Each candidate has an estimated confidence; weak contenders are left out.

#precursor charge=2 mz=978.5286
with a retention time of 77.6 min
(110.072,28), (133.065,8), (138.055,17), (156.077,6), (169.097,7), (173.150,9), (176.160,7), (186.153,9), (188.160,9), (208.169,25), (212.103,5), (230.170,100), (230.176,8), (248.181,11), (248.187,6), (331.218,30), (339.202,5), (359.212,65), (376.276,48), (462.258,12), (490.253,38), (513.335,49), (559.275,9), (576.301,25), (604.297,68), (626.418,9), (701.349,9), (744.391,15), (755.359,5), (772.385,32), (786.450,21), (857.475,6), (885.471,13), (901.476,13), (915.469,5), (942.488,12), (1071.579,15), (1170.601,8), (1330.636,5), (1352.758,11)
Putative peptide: [+229.1629]-EMNPALGIDC[+57.0215]LHK[+229.1629]
Chance of being right: 99%
PTMs: a TMT 6/10/11-plex tag on the N-terminus, carbamidomethylation on C10 and a TMT 6/10/11-plex tag on K13 | Elemental formula: C79[13C]8H144N20[15N]2O24S2 | Theoretical neutral mass: 1955.0374 Da | Mass error: +2.7 ppm | Backbone bonds with an ion: 12 of 12 | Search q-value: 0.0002 | Source protein: T-complex protein 1 subunit epsilon (CCT5, P48643) | Stretches of unproven order: none
Fragment matches:
(110.072,28) H immonium, (133.065,8) n/a, (138.055,17) n/a, (156.077,6) n/a, (169.097,7) PA internal, (173.150,9) n/a, (176.160,7) n/a, (186.153,9) n/a, (188.160,9) n/a, (208.169,25) n/a, (212.103,5) NP internal, (230.170,100) tag ion, (230.176,8) n/a, (248.181,11) n/a, (248.187,6) n/a, (331.218,30) a1+, (339.202,5) PALG internal, (359.212,65) b1+, (376.276,48) y1+, (462.258,12) a2+, (490.253,38) b2+, (513.335,49) y2+, (559.275,9) n/a, (576.301,25) a3+, (604.297,68) b3+, (626.418,9) y3+, (701.349,9) b4+, (744.391,15) a5+, (755.359,5) b5-NH3+, (772.385,32) b5+, (786.450,21) y4+, (857.475,6) a6+, (885.471,13) b6+, (901.476,13) y5+, (915.469,5) n/a, (942.488,12) b7+, (1071.579,15) y7+, (1170.601,8) b9+, (1330.636,5) b10+, (1352.758,11) y10+

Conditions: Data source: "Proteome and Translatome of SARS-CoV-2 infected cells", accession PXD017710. The sample was prepared from Homo sapiens. The sample: run type: fraction series; material: cells; fraction: 5. Digestion of the proteins employed trypsin. The mass spectrometer used was Q Exactive HF, with HCD as the fragmentation method.